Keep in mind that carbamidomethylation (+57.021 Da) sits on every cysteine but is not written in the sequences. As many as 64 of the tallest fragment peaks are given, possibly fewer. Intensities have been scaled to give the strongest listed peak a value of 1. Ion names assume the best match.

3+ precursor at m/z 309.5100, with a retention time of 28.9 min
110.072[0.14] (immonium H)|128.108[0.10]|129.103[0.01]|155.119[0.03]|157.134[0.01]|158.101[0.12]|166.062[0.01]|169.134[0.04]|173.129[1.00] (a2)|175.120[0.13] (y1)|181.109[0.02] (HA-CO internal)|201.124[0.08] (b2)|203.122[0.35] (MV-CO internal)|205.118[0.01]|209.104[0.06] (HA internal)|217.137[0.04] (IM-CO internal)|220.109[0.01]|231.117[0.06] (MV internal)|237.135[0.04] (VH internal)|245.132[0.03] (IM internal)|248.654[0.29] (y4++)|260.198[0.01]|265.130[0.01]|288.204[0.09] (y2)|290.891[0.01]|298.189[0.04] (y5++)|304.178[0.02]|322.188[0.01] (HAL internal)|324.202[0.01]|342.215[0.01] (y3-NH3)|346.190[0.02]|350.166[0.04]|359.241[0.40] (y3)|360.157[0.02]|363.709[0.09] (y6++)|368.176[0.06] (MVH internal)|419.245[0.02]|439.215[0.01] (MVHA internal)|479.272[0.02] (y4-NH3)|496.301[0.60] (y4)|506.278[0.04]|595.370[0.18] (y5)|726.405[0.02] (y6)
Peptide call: SIMVHALR, probability 0.90
Modified residues: none
Calculated monoisotopic mass: 925.5168 Da
Error: -9.2 ppm
Share of listed intensity explained: 87%

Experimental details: Species sampled: Homo sapiens. Ions fragmented via HCD.